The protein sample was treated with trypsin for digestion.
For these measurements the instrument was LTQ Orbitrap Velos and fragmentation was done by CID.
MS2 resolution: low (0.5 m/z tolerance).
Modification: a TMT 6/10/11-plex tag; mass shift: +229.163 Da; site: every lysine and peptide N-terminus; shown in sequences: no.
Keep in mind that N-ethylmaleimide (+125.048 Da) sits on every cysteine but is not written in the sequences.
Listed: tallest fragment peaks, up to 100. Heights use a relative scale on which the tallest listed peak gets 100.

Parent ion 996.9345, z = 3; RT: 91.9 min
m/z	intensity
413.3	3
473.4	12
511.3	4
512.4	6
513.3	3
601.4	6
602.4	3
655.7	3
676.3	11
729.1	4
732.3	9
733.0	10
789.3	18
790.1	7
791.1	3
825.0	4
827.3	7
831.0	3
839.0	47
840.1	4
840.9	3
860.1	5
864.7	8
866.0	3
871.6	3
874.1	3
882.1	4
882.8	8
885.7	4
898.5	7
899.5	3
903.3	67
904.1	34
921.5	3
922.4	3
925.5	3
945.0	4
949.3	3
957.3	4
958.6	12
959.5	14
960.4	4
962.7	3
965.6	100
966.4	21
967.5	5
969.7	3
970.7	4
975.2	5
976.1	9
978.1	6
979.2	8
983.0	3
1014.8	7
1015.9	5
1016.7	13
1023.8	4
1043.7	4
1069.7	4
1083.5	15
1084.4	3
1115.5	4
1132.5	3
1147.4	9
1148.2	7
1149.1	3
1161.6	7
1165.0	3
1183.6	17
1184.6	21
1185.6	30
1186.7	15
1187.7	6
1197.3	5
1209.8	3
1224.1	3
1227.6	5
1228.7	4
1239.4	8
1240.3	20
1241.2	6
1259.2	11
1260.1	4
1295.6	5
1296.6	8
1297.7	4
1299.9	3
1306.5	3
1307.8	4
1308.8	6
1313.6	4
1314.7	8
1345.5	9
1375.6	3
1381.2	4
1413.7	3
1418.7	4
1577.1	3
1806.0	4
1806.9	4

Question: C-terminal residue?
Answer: K, that is, lysine.

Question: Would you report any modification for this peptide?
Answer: No modification to report.

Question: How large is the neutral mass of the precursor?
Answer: In daltons, 2987.782, from (m/z − 1.00728) × 3.

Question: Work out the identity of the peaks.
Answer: 473.4 = y2 | 601.4 = y4 | 958.6 = y7 | 1184.6 = y9 | 1313.6 = y10 | 511.3 = b3 | 676.3 = b8++ | 732.3 = b9++ | 1577.1 = b10 | 789.3 = b10++ | 839.0 = b11++ | 903.3 = b12++ | 1069.7 = y8-H2O | 1185.6 = b17-H2O++

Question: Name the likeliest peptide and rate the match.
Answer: {"APIPQKQEILVEPEPLFGAPK": "99%"}

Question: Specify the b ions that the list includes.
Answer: b3, b8, b9, b10, b11 and b12.

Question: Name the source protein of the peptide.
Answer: UBX domain-containing protein 7 (Ubxn7, G5E8R8), residues 79 to 99.

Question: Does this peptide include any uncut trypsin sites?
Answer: 1 skipped, after K6.